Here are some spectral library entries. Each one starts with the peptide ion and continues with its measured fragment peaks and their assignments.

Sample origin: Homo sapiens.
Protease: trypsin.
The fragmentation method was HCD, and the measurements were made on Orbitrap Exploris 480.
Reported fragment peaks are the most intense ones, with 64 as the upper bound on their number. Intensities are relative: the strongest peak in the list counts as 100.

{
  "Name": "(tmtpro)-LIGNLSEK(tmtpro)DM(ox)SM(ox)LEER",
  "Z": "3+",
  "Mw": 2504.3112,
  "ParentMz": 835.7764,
  "peaks": [[110.071,41],[112.051,13],[116.071,11],[120.081,14],[136.076,60],[158.093,14,"y1-NH3"],[166.966,14],[175.119,77,"y1"],[179.169,10],[226.664,11],[230.170,90],[232.177,13],[233.180,33],[270.144,10],[283.140,11],[304.161,42,"y2"],[305.215,93,"tag ion"],[323.225,14],[364.253,10],[376.200,10],[388.217,11],[388.288,32],[390.304,30,"a1"],[418.298,100,"b1"],[433.204,14,"y3"],[436.256,15],[451.319,41],[478.297,11],[508.343,10],[531.383,23,"b2"],[533.333,11],[535.821,12],[538.352,26],[588.401,12,"b3"],[603.309,12],[627.380,11],[629.324,12,"y5-CH4SO"],[648.907,10],[662.898,15],[674.452,11,"a4"],[679.352,12],[702.447,26,"b4"],[716.356,14,"y6-CH4SO"],[793.114,35],[799.390,54],[814.441,10,"prec-CH4SO+++"],[814.780,19,"prec-CH4SO+++ iso1"],[820.420,10],[827.427,11],[846.386,11],[980.523,11,"b12++"],[1107.089,13],[1109.097,29],[1110.600,14],[1141.088,10],[1403.709,10],[2057.069,15],[2067.087,11],[2069.090,13],[2337.567,10],[2387.123,12],[2387.918,19],[2466.705,11],[2469.070,22]]
}
Estimated probability: 99%

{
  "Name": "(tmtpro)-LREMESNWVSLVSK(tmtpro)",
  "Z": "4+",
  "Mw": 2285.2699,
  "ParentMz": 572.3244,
  "peaks": [[110.072,6],[120.081,13],[136.076,10],[137.009,5],[159.092,100,"imm W"],[173.129,13,"internal SL-CO"],[175.119,6],[185.165,7],[187.108,5,"internal VS"],[196.976,12],[201.124,5,"internal SL"],[226.669,7],[228.948,5],[230.171,9],[238.112,10],[238.981,5],[256.122,26],[256.992,11],[272.974,7],[297.102,7],[298.133,9],[298.984,50],[301.006,34],[305.215,9,"tag ion"],[312.990,4],[332.978,4],[364.950,4],[388.289,4],[418.299,5,"b1"],[435.891,5],[441.568,5],[444.892,7],[451.320,45,"y1"],[482.266,5,"b5++"],[508.781,4],[525.781,10,"b6++"],[538.352,96,"y2"],[545.987,4],[548.373,8],[568.808,7],[582.303,4],[582.804,72,"b7++"],[599.320,5],[611.314,5],[637.421,22,"y3"],[652.398,4],[661.346,4],[661.846,45],[675.843,33,"b8++"],[690.412,5],[725.379,7,"b9++"],[725.882,8,"b9++ iso1"],[759.889,26,"b10-H2O++"],[768.890,5,"b10++"],[769.397,9,"b10++ iso1"],[837.537,8,"y5"],[1137.610,4],[1164.599,30,"b7"],[1221.640,4],[1322.691,7,"a8"],[1350.676,5,"b8"],[1363.650,4],[1780.554,4],[2356.350,4]]
}
Estimated probability: 99%

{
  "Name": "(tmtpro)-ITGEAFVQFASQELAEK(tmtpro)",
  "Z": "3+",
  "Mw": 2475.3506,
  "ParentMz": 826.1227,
  "peaks": [[110.071,18],[120.081,100,"imm F"],[120.085,5],[136.076,40],[155.082,7],[158.093,8],[159.092,12],[167.081,6],[169.134,6],[171.077,5],[171.113,5],[175.119,23],[181.061,5],[183.149,5],[197.129,10],[198.088,5,"internal SQ-H2O"],[199.108,6],[213.087,7],[216.098,8,"internal SQ"],[226.665,8],[228.134,8,"internal VQ"],[230.170,22],[232.177,7],[233.181,8],[242.150,5],[258.108,6,"internal QE"],[272.172,6],[305.215,34,"tag ion"],[323.225,5],[376.252,6],[388.289,21],[388.728,6],[404.282,5],[418.299,15,"b1"],[451.320,64,"y1"],[452.283,5],[462.264,8],[475.320,8],[511.794,9],[522.356,6],[525.299,7],[539.314,9],[548.374,9,"a3"],[562.349,5,"y2-H2O"],[580.363,15,"y2"],[596.349,7],[604.362,7],[638.384,9],[651.399,23,"y3"],[682.372,8],[685.401,6],[695.406,12],[699.436,5],[705.411,13,"b4"],[764.485,13,"y4"],[776.447,45,"b5"],[795.457,9],[882.490,7],[888.480,10],[923.515,40,"b6"],[991.480,6],[1022.583,15,"b7"],[1150.643,8,"b8"],[2469.004,7]]
}
Estimated probability: 99%

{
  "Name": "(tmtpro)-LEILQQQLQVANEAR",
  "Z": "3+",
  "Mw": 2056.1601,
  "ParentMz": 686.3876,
  "peaks": [[110.071,16],[120.081,66],[136.076,24],[146.093,7],[158.093,7,"y1-NH3"],[159.092,19],[175.119,30,"y1"],[197.129,7],[212.103,8],[229.130,10,"y2-NH3"],[230.170,22],[233.180,11],[239.114,11],[240.098,21],[242.150,22,"internal LQ"],[246.156,20,"y2"],[257.125,16,"internal QQ"],[282.109,8],[288.083,13],[300.119,14],[305.215,39,"tag ion"],[323.226,9],[340.162,8],[351.131,7],[353.182,8],[368.157,7],[376.252,8],[376.288,10],[388.288,13],[390.304,9,"a1"],[392.247,15],[404.283,17],[418.299,34,"b1"],[451.320,84],[477.335,6],[489.240,9,"y4"],[491.314,7],[505.331,49],[519.347,7,"a2"],[520.342,6],[522.358,34],[531.383,8],[547.341,100,"b2"],[550.385,6],[560.279,34,"y5"],[610.389,6],[632.430,14,"a3"],[635.440,10],[638.383,7],[659.347,25,"y6"],[660.425,99,"b3"],[760.525,12],[770.378,13,"y7-NH3"],[773.511,48,"b4"],[785.453,14],[787.405,40,"y7"],[804.442,61],[900.490,31,"y8"],[901.569,17,"b5"],[917.526,10],[920.452,7],[988.565,11],[1028.548,14,"y9"],[1156.608,13,"y10"]]
}
Estimated probability: 99%